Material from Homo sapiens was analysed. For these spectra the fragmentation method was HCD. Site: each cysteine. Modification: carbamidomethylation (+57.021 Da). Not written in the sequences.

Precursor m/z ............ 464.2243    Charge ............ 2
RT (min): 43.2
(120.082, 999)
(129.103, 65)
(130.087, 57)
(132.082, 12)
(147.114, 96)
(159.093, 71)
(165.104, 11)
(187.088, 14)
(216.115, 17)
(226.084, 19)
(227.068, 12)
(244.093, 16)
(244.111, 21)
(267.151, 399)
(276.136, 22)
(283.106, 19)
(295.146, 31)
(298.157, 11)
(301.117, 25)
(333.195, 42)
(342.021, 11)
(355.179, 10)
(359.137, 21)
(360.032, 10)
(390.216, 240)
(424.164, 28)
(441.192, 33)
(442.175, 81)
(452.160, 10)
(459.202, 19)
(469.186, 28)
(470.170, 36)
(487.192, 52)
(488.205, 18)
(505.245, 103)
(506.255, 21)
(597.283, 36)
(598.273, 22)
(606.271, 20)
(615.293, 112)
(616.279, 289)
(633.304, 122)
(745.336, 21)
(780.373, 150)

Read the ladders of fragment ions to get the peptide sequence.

Taking the precursor at m/z 464.2243 with its charge of 2+, we get a neutral mass of 926.434 Da.

Reading the y ions from the C-terminus, with water plus a proton (19.018) as the start:
y1 147.114: +128.096 = K
y2 333.195: +186.081 = W
y3 390.216: +57.021 = G
y4 505.245: +115.029 = D
y5 633.304: +128.059 = Q
y6 780.373: +147.069 = F
From the last y ion to the whole peptide (MH+): 147.07 = F

For the matched peptide, FFQDGWK, the calculated mass is 926.429 Da.

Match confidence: 99%
Annotated peaks: Imm-F = 120.08 | y1-H2O = 129.10 | y1-NH3 = 130.09 | y1 = 147.11 | Imm-W = 159.09 | int(GW-CO) = 216.12 | int(QD) = 244.09 | int(GW) = 244.11 | a2 = 267.15 | int(FQ) = 276.14 | b2 = 295.15 | int(QDG) = 301.12 | y2 = 333.20 | int(DGW) = 359.14 | y3 = 390.22 | y4 = 505.25 | y5-H2O = 615.29 | y5-NH3 = 616.28 | y5 = 633.30 | y6 = 780.37